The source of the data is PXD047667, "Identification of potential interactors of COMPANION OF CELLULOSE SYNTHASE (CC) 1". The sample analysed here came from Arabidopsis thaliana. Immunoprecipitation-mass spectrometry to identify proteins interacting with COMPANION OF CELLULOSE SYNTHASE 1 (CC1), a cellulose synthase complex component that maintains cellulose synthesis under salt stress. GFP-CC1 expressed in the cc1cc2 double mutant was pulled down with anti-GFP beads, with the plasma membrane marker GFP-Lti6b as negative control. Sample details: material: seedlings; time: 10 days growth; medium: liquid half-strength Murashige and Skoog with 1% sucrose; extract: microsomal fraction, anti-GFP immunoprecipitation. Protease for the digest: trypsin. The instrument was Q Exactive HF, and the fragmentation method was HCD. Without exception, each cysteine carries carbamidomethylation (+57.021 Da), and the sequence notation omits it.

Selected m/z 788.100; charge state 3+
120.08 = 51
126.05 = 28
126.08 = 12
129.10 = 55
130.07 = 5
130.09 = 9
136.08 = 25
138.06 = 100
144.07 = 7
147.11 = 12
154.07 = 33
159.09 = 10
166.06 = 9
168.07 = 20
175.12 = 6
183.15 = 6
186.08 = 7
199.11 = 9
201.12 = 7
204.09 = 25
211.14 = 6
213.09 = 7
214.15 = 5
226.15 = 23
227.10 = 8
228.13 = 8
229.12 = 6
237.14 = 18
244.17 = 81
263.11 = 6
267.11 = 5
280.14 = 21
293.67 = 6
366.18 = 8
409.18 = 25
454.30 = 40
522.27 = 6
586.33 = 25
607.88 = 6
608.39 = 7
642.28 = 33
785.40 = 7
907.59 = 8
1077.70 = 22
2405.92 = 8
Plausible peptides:
* (carb)-VHELNSNPDVHGILVQLPLPK | 40%
Precursor neutral mass: 2361.278 Da
Assigned peaks:
244.17 → y2
129.10 → y1-H2O
454.30 → y4
409.18 → b3
226.15 → y2-H2O
1077.70 → y10
280.14 → b2
147.11 → y1
130.09 → y1-NH3
907.59 → y8
607.88 → y11^2+
522.27 → b4